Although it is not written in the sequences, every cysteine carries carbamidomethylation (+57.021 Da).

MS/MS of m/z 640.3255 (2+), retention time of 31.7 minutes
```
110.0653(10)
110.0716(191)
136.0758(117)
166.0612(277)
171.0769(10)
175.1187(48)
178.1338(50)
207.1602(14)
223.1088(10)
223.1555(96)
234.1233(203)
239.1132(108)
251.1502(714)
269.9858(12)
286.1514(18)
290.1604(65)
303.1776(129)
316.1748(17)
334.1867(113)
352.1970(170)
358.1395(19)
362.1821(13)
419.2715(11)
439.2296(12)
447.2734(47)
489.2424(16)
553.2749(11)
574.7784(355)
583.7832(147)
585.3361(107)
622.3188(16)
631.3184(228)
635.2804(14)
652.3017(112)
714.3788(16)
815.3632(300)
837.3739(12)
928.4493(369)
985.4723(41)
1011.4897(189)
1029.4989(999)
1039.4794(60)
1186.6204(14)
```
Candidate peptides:
- IHTIYYGEQR (0.99)
Modifications: none; Formula: C58H86N16O17; Monoisotopic mass: 1278.6357 Da; Mass error: +0.6 ppm; Bond coverage: 8 of 9; Protein: Osteomodulin (OMD, Q99983); Precursor neutral mass: 1278.636 Da; Order not shown by the fragments: G7-E8
Interpreted peaks: y1 175.1187; y2 303.1776; y4 489.2424; y5 652.3017; y6 815.3632; y7 928.4493; y8 1029.4989; y9++ 583.7832; b2 251.1502; b3 352.1970; b9++ 553.2749; y2-NH3 286.1514; y5-NH3 635.2804; y8-H2O 1011.4897; y9-H2O++ 574.7784; b3-H2O 334.1867; b4-H2O 447.2734; a2 223.1555; precursor-H2O++ 631.3184; int HT 239.1132; imm H 110.0716; imm Y 136.0758

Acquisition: Organism(s): Homo sapiens. The spectra were recorded with HCD fragmentation.